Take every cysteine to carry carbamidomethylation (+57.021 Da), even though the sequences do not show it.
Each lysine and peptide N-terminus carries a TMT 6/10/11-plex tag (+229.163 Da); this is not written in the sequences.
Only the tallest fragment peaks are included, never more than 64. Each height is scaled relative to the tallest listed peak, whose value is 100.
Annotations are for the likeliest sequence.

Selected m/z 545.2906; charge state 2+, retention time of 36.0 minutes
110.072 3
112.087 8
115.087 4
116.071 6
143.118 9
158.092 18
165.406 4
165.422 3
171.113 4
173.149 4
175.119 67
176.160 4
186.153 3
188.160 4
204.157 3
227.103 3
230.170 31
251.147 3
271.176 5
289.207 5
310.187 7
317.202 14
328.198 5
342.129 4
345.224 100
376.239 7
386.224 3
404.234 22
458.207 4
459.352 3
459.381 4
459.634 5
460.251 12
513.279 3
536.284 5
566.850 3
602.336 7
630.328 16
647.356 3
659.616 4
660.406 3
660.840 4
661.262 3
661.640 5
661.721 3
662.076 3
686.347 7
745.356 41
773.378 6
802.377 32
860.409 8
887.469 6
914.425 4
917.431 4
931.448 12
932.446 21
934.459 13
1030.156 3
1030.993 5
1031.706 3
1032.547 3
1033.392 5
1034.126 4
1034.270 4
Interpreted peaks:
y1: 175.12
y3: 345.22
y4: 460.25
y6: 686.35
y7: 773.38
b1: 317.20
b2: 404.23
b4: 630.33
b5: 745.36
b6: 802.38
y1-NH3: 158.09
y2-NH3: 271.18
y3-NH3: 328.20
b2-H2O: 386.22
a1: 289.21
a2: 376.24
a4: 602.34
prec-H2O^2+: 536.28
GI-CO internal: 143.12
GI internal: 171.11
PE internal: 227.10
PED internal: 342.13
imm R-NH3: 112.09
whole tag: 230.17
Candidates:
- SSPEDGIR | 0.99
Modifications: only the fixed ones; Formula: C42[13C]4H77N12[15N]O17; Monoisotopic mass: 1088.5665 Da; Precursor error: +0.1 ppm; Bonds covered: 6 of 7; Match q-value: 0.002; Neutral mass: 1088.567 Da; Termini: one end was not made by the enzyme

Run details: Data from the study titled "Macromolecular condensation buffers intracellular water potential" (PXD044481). Taxon: Mus musculus. Lysis in urea, Lys-C/trypsin digestion, TMT10plex labelling, pooled, basic pH reverse-phase fractionation into 18 fractions, nanoLC-MS/MS on Q Exactive Plus, data-dependent acquisition. Sample details: material: primary lung fibroblasts; tmt channels: control, hypoosmotic, hyperosmotic, low temperature, high temperature (duplicates) mixed in one run. For digestion, trypsin was used. Precursors were fragmented using HCD.